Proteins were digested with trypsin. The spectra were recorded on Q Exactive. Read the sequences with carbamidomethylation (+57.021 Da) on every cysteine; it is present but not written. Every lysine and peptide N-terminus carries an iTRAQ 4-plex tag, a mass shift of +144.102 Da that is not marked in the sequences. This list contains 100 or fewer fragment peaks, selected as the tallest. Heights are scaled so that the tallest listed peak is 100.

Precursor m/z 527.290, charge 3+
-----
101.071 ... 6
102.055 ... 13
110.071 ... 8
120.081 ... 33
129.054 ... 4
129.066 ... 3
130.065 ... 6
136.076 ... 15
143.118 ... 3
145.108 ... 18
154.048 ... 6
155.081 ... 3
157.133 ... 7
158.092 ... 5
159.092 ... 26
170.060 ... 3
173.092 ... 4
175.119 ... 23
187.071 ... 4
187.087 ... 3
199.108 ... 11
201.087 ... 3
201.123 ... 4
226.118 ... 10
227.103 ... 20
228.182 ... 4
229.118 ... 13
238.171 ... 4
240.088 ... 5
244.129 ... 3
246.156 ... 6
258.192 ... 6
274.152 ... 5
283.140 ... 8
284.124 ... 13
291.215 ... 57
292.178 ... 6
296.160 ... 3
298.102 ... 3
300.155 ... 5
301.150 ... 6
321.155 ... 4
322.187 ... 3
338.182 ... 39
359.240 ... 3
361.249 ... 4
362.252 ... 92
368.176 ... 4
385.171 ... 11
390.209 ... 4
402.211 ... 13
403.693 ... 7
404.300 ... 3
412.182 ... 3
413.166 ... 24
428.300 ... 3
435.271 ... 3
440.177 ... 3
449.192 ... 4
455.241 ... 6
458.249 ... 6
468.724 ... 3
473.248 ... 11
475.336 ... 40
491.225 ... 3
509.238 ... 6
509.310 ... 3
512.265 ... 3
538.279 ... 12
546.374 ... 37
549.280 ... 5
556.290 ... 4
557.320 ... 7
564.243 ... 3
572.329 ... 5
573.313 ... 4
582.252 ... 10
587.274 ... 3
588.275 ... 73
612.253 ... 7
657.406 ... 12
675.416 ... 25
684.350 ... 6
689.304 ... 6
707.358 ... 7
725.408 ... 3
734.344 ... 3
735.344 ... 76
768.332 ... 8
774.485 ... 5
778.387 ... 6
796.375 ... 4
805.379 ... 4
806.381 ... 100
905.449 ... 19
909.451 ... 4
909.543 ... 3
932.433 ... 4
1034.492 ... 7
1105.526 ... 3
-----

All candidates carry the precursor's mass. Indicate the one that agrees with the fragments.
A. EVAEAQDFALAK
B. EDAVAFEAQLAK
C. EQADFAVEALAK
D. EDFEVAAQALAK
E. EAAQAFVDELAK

Answer: C
Per candidate, the matched b and y ions number 8 for A, 6 for B, 16 for C, 8 for D and 6 for E.

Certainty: 99%
What each peak is: 101.071 = Imm-Q, 102.055 = Imm-E, 120.081 = Imm-F, 145.108 = intact tag, 173.092 = int. EA-28, 187.071 = int. AD, 201.087 = int. EA, 201.123 = int. VE-28, 229.118 = int. VE, 238.171 = y3^2, 246.156 = a1, 274.152 = b1, 291.215 = y1, 300.155 = int. AVE, 362.252 = y2, 402.211 = b2, 455.241 = b3-18, 473.248 = b3, 475.336 = y3, 546.374 = y4, 588.275 = b4, 657.406 = y5-18, 675.416 = y5, 735.344 = b5, 774.485 = y6, 778.387 = a6, 806.381 = b6, 905.449 = b7, 1034.492 = b8, 1105.526 = b9